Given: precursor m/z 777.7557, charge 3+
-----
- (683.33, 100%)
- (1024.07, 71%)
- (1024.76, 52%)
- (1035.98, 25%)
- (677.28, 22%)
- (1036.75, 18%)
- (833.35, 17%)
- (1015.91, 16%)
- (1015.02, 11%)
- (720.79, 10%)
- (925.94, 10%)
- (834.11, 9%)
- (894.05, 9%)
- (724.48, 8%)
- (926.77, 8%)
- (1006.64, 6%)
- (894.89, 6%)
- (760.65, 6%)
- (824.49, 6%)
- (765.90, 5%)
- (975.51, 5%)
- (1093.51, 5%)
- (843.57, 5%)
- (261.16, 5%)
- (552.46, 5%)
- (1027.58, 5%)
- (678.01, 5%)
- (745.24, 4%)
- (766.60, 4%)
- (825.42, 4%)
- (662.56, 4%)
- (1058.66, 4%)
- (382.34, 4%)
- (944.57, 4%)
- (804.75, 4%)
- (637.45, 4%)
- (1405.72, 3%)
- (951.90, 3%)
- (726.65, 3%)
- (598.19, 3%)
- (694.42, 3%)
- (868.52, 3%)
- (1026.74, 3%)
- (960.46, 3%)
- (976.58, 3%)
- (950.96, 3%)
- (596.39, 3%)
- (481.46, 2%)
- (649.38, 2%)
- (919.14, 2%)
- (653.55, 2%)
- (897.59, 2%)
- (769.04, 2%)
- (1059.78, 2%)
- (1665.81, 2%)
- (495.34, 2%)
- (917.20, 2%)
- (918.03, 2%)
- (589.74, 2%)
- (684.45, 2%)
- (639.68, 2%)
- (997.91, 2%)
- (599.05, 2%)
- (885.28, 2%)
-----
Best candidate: GNIPVGK[+6.0201]PGSGATHNTLGATLDNK[+6.0201] (90%)
Modified residues: a heavy SILAC label on K7 and a heavy SILAC label on K24
Elemental formula: C86[13C]12H163N31O34
Calculated monoisotopic mass: 2330.2381 Da
Mass error: +3.1 ppm
Cleavages seen: 8 of 23
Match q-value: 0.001
Protein match: NADPH-dependent methylglyoxal reductase GRE2 (GRE2, Q12068)
Position in protein: 288-311
Precursor neutral mass: 2330.245 Da
Fragment annotation: 481.46 is b5, 495.34 is y4, 596.39 is y5, 649.38 is y6-H2O, 677.28 is y21-H2O^3, 683.33 is y21^3, 720.79 is y22^3, 724.48 is y7, 804.75 is b17^2, 833.35 is b18^2, 868.52 is b19^2, 897.59 is y18^2, 919.14 is b20^2, 925.94 is y19^2, 1015.02 is y21-H2O^2, 1015.91 is y21-NH3^2, 1024.07 is y21^2

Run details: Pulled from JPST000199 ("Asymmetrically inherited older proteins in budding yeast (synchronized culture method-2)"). The sample comes from Saccharomyces cerevisiae. Conditions of this sample: run type: fraction series; material: mother cells; time: one synchronized cell cycle from virgin G1 cells; fraction: 23. The proteins were cleaved with trypsin. MS/MS acquired on LTQ Orbitrap. Low-resolution MS/MS; allow 0.5 m/z on fragment masses.